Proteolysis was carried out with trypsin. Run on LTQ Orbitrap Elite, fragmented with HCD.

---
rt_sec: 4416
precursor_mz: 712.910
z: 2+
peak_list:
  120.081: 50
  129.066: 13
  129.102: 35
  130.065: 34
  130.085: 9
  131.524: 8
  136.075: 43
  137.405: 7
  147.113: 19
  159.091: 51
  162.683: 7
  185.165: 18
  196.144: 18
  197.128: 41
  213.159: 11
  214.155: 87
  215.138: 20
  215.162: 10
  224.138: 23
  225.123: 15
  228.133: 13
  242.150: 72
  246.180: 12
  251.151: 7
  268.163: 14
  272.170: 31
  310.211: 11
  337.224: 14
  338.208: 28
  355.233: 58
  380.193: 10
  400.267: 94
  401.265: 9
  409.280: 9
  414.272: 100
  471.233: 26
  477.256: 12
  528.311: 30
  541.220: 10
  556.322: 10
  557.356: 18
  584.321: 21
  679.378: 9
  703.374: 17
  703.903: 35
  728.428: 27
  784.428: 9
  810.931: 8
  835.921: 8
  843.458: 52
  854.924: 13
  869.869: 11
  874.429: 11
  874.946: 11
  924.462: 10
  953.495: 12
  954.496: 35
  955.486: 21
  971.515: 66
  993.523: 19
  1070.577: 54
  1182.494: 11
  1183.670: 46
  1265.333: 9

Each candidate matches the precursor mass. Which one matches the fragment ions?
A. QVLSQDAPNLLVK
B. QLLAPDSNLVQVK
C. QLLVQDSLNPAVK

C
Matches (b and y ions) = 3 for A, 6 for B and 12 for C.

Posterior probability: 0.99
Explained peaks:
414.272,y4
214.155,a2
242.150,b2
971.515,y9
355.233,b3
1070.577,y10
843.458,y8
1183.670,y11
129.102,y1-H2O
954.496,y9-NH3
703.903,parent-H2O++
528.311,y5
338.208,b3-NH3
728.428,y7
224.138,b2-H2O
993.523,b9-H2O
147.113,y1
185.165,internal LV-CO
225.123,b2-NH3
268.163,internal PAV
337.224,b3-H2O
228.133,internal VQ
477.256,y9-H2O++
246.180,y2
953.495,y9-H2O
213.159,internal LV
130.085,y1-NH3
679.378,b6-H2O
784.428,b7